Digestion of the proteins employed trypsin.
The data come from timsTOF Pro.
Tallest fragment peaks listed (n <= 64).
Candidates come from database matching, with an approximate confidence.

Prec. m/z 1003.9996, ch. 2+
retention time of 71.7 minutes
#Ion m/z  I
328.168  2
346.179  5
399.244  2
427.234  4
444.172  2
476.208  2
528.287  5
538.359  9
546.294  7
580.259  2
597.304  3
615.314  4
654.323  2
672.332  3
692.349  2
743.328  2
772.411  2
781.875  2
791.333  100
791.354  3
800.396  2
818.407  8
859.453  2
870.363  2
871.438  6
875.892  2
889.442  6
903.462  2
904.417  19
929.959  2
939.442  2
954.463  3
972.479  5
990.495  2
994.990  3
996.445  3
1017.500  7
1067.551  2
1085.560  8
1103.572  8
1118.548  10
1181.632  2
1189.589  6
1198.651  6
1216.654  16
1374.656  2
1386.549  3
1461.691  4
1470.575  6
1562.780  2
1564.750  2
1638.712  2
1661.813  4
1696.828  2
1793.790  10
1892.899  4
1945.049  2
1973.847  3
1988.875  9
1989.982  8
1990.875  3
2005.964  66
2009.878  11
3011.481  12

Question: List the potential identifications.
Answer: MLTVTSGQATLIPSMDEGR [99%]

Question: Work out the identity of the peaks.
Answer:
m/z 791.333: y7
m/z 904.417: y8
m/z 1216.654: b12
m/z 1118.548: y10
m/z 818.407: b8
m/z 1103.572: b11
m/z 1085.560: b11-18
m/z 1017.500: y9
m/z 546.294: b5
m/z 871.438: b9-18
m/z 889.442: b9
m/z 1198.651: b12-18
m/z 1189.589: y11
m/z 972.479: b10-18
m/z 346.179: b3
m/z 528.287: b5-18
m/z 615.314: b6-18
m/z 1461.691: y14
m/z 427.234: b4-18
m/z 1661.813: y16
m/z 994.990: parent-18^2
m/z 672.332: b7-18
m/z 990.495: b10
m/z 476.208: y4
m/z 800.396: b8-18
m/z 1374.656: y13
m/z 328.168: b3-18
m/z 929.959: y18-17^2
m/z 781.875: y15^2

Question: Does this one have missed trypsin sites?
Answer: No.

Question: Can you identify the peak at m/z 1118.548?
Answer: The peak at m/z 1118.548 comes from y10, that is, the last 10 residues (TLIPSMDEGR), charge 1+.